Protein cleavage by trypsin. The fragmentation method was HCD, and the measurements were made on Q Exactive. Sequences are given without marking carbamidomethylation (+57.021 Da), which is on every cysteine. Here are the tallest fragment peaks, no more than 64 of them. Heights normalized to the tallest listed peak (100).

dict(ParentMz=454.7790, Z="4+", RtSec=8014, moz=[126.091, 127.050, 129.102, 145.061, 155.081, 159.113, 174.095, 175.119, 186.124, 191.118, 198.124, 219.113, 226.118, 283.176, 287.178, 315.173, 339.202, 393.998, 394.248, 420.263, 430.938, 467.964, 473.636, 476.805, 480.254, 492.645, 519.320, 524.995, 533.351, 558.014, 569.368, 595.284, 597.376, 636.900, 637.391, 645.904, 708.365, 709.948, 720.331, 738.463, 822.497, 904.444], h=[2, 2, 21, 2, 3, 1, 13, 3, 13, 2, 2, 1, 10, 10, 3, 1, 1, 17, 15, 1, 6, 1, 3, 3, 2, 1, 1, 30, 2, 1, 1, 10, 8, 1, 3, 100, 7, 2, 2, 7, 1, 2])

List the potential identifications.
GSVPGKPGALLNIRPALR, probability 99%

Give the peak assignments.
| m/z | ion |
|---|---|
| 645.904 | y12++ |
| 524.995 | y15+++ |
| 393.998 | y15++++ |
| 394.248 | y15++++ isotope |
| 186.124 | internal GK |
| 283.176 | internal PGK |
| 226.118 | b3-H2O+ |
| 597.376 | y11++ |
| 738.463 | y14++ |
| 430.938 | y12+++ |
| 473.636 | y13+++ |
| 476.805 | y8++ |
| 175.119 | y1+ |
| 155.081 | internal PG |
| 637.391 | y12-NH3++ |
| 127.050 | b2-H2O+ |
| 533.351 | y9++ |
| 145.061 | b2+ |
| 709.948 | y13++ |
| 420.263 | y7++ |
| 492.645 | y14+++ |
| 822.497 | y7-NH3+ |
| 558.014 | y16+++ |
| 339.202 | internal PGAL |